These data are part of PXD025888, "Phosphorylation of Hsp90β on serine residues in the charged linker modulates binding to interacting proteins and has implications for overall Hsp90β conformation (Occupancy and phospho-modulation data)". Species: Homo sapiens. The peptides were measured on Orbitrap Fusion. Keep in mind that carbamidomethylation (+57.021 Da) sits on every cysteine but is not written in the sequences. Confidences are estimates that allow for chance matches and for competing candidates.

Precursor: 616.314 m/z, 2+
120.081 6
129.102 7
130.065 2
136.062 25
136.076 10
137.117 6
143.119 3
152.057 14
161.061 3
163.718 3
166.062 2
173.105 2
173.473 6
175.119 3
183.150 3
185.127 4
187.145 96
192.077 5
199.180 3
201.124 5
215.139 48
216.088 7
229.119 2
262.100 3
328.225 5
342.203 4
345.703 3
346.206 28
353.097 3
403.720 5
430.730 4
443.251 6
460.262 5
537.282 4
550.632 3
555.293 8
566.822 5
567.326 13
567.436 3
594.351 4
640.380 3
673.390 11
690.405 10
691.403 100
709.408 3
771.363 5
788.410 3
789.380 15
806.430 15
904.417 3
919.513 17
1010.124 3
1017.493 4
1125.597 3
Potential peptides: no reliable match